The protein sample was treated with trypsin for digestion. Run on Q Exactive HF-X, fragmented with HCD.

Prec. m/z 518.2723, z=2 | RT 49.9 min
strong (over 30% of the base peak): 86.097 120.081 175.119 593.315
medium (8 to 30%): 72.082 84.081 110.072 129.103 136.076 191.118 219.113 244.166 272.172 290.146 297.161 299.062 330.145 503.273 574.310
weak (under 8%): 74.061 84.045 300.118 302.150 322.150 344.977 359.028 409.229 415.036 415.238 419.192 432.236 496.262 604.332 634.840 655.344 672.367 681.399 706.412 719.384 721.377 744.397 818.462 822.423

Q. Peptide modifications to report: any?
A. Yes. To report: cyclisation to pyroglutamate on the N-terminus.

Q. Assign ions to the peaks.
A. 175.119 is y1, 272.172 is y2, 409.229 is y3, 496.262 is y4, 593.315 is y5, 297.161 is y5²⁺, 330.145 is b3, 84.045 is a1, 302.150 is a3, 191.118 is int(FA-CO), 219.113 is int(FA), 322.150 is int(PSH), 86.097 is Imm-L/I, 110.072 is Imm-H, 120.081 is Imm-F

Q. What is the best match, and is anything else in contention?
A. [Gln->pyro-Glu]-QFAIPSHPR (prob. 99%)

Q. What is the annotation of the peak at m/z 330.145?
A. The signal at m/z 330.145 corresponds to b3, namely the first 3 residues (QFA), charge 1+.